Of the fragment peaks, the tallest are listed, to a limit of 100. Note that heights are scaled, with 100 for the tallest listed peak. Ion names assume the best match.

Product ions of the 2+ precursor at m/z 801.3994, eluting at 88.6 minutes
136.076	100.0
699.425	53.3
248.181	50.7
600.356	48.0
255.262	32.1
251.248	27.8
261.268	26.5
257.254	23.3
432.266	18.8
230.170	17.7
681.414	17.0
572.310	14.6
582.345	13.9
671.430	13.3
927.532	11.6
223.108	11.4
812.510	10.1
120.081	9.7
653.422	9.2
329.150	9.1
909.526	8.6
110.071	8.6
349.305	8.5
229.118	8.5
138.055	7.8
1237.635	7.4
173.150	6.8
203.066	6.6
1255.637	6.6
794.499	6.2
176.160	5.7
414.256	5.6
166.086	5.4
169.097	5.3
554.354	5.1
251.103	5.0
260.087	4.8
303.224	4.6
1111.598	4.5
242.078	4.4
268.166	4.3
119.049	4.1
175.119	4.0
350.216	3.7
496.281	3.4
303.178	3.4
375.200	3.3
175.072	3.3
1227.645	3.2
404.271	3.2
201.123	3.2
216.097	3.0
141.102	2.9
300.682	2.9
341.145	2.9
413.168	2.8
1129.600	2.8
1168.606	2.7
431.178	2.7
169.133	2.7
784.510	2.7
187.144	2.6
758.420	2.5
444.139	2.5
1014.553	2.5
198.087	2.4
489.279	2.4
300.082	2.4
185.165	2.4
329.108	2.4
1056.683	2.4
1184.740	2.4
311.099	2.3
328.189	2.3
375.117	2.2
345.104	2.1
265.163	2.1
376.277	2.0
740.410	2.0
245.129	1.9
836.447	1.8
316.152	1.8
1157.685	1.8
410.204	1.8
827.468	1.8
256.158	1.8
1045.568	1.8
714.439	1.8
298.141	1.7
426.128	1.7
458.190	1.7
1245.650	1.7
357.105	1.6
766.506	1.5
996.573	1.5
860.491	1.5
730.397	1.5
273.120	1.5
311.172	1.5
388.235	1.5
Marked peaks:
166.086 y1+ +F
329.150 y2+ +Y
432.266 b2+ +[TMT6plex]-TT
600.356 b4+ +PA
699.425 b5+ +V
812.510 b6+ +L
927.532 b7+ +D
1129.600 b9+ +SD
414.256 b2-H2O+
582.345 b4-H2O+
681.414 b5-H2O+
794.499 b6-H2O+
909.526 b7-H2O+
1168.606 b10-H2O+
1255.637 b11-H2O+
303.224 a1+
404.271 a2+
671.430 a5+
784.510 a6+
141.102 internal PA-CO
169.097 internal PA
175.072 internal DS-CO
201.123 internal LD-CO
203.066 internal DS
223.108 internal SY-CO
229.118 internal LD
242.078 internal SDG-H2O
251.103 internal SY
260.087 internal SDG
268.166 internal PAV
298.141 internal LDS-H2O
316.152 internal LDS
328.189 internal VLD
375.117 internal DSDG
431.178 internal LDSD
120.081 imm. F
136.076 imm. Y
230.170 intact tag
Candidate sequences: {"[TMT6plex]-TTPAVLDSDGSYF": "99%"}
Modified residues: a TMT 6/10/11-plex tag on the N-terminus | Mass error: +1.2 ppm | Bonds covered: 8 of 12 | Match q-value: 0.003 | Precursor neutral mass: 1600.784 Da | Residues whose order the peaks leave open: T1-T2, P3-A4, S8-D9, G10-S11

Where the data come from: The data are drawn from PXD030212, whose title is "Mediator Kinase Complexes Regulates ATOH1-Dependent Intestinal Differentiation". The sample derives from Mus musculus. The study asks how the Mediator kinases CDK8 and CDK19 control intestinal secretory cell differentiation. Mouse small intestinal organoids lacking both kinases were compared with wild-type organoids by phospho-proteomics, and Mediator and SWI/SNF interactors were identified by immunoprecipitation (MED1, MED12, ARID1A, IgG controls). The one deposited run is a TMT-multiplexed mix of conditions. enzyme=trypsin. MS instrument: Orbitrap Exploris 480.